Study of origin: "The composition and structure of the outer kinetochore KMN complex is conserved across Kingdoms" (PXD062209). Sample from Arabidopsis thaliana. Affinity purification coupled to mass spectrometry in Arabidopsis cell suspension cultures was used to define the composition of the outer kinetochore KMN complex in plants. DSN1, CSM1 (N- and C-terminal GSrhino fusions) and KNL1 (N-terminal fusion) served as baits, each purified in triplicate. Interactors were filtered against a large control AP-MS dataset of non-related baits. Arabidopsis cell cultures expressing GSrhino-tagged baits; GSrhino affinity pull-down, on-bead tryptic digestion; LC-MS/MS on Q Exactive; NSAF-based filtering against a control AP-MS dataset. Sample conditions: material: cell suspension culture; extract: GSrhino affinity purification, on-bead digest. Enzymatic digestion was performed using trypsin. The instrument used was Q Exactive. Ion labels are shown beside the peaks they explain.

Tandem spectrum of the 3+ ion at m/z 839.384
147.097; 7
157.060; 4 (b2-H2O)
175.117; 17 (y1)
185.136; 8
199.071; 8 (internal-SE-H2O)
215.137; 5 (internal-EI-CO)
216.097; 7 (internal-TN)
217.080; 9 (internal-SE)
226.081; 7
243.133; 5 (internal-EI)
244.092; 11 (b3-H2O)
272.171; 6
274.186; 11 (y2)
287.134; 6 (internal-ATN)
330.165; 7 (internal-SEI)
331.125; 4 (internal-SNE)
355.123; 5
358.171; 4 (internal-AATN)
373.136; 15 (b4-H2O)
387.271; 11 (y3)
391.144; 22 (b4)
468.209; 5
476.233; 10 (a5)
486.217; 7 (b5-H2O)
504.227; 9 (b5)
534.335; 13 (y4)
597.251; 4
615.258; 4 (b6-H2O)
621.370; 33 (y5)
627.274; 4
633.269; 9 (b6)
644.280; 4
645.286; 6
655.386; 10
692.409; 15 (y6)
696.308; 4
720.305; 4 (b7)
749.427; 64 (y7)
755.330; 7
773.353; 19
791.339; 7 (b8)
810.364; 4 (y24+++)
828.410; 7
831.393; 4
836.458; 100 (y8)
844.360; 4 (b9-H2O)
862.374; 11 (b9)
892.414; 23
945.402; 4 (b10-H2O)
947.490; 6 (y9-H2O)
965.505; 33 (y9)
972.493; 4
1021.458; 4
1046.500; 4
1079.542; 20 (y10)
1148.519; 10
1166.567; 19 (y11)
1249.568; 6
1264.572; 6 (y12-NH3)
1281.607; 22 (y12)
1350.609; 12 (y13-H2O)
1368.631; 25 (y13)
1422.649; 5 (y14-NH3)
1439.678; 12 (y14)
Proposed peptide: SSSEIESAATNASDSNESGASFLVR
Conf.: 99%
PTMs: none; Theoretical neutral mass: 2515.1310 Da; Explained intensity: 79%; Observed mass: 2515.130 Da